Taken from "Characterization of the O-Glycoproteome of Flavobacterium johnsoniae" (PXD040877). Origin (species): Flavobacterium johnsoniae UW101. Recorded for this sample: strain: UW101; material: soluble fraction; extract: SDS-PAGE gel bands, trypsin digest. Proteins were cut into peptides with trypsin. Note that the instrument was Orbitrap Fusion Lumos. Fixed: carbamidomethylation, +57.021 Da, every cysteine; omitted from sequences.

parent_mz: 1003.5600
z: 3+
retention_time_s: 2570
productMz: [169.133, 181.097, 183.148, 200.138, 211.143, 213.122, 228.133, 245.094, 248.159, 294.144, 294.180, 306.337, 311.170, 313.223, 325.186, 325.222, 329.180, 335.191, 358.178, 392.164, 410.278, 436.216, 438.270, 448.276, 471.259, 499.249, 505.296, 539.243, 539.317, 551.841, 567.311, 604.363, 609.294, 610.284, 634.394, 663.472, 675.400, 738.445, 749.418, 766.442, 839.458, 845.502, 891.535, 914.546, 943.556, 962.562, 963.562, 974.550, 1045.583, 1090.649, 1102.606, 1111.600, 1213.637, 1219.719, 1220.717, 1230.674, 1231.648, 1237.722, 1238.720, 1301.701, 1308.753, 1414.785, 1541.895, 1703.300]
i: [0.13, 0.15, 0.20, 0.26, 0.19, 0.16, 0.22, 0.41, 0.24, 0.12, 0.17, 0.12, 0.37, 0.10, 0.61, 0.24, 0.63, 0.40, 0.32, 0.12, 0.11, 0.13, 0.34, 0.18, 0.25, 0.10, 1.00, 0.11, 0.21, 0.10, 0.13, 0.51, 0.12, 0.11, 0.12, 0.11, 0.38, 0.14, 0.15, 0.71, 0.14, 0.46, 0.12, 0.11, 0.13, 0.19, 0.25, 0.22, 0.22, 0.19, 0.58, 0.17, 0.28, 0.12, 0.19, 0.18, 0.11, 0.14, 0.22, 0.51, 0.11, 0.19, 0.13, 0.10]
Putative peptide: KAEPINLPVKFPM(ox)LLAQGAEGIAVGLSTK (prob. 99%)
Modified residues: oxidation on M13; Chemical formula: C137H230N34O39S; Calculated monoisotopic mass: 3007.6780 Da; Precursor error: -6.6 ppm; Bonds covered: 20 of 28; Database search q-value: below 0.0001; Source protein: DNA topoisomerase (ATP-hydrolyzing) (Fjoh_2475, A5FH14); Protein's organism: Flavobacterium johnsoniae; Observed mass: 3007.658 Da; Order not shown by the fragments: K1-A2, P4-I5, N6-L7, P8-V9, P12-L14, G21-I22, T28-K29
Fragment matches: int. PI-CO at 183.148 | b(2) at 200.138 | int. PI at 211.143 | int. IN at 228.133 | int. PM(ox) at 245.094 | y(2) at 248.159 | b(3)-H2O at 311.170 | int. PIN at 325.186 | int. PVK at 325.222 | b(3) at 329.180 | y(3) at 335.191 | int. PM(ox)L at 358.178 | int. FPM(ox) at 392.164 | int. PINL at 438.270 | y(4) at 448.276 | int. PM(ox)LL at 471.259 | y(5) at 505.296 | b(5) at 539.317 | y(6) at 604.363 | y(7) at 675.400 | a(7) at 738.445 | b(7)-NH3 at 749.418 | b(7) at 766.442 | y(9) at 845.502 | b(9) at 962.562 | y(10) at 974.550 | y(11) at 1045.583 | b(10) at 1090.649 | y(12) at 1102.606 | y(13)-NH3 at 1213.637 | b(11)-H2O at 1219.719 | y(13) at 1230.674 | b(11) at 1237.722 | b(11) iso1 at 1238.720 | y(14) at 1301.701 | y(15) at 1414.785